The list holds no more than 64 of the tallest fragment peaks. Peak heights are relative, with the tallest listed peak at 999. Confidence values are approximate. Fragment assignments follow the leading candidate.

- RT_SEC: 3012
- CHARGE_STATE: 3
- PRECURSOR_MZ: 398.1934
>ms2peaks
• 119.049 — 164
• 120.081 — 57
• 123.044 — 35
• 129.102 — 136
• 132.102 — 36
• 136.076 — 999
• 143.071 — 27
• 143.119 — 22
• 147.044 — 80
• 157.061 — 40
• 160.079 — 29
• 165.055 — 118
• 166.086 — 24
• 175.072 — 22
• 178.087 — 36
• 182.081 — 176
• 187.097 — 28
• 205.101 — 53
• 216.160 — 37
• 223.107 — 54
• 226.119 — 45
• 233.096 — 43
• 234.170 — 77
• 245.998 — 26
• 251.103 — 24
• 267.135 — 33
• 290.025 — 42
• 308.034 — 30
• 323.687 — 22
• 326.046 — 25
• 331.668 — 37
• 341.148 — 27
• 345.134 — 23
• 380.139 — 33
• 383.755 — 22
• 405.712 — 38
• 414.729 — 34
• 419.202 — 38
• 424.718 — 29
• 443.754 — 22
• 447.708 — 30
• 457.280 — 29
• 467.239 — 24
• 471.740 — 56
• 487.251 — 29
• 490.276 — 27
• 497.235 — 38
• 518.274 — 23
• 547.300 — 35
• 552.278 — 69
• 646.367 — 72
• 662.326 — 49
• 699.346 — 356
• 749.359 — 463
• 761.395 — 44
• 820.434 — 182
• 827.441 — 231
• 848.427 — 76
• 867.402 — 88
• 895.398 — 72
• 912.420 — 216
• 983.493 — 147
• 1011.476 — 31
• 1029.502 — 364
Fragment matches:
182.081	y1
552.278	y4
699.346	y5
827.441	y6
471.740	y7^2+
1029.502	y8
251.103	b2
912.420	b7
405.712	y6-NH3^2+
233.096	b2-H2O
895.398	b7-NH3
447.708	b7-H2O^2+
223.107	a2
419.202	internal FRD
518.274	internal FRDV
547.300	internal DKFR
120.081	imm. F
136.076	imm. Y
Sequence: YSDKFRDVY
Conf.: 99%
Formula: C55H77N13O17 | Precursor mass error: +2.0 ppm | Intensity explained: 51% | Bond coverage: 7 of 8 | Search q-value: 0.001 | From protein: Protein farnesyltransferase/geranylgeranyltransferase type-1 subunit alpha (FNTA, P49354) | Position in protein: 92-100 | Precursor neutral mass: 1191.558 Da

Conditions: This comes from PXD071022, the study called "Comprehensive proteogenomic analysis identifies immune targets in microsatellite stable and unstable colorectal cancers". The sample under study is from Homo sapiens. Sample conditions: material: primary tumor tissue (colon); clinical group: colorectal adenocarcinoma; extract: HLA class I peptides (W6/32 immunoprecipitation). Protease digestion: not performed. Instrument of acquisition: Orbitrap Ascend.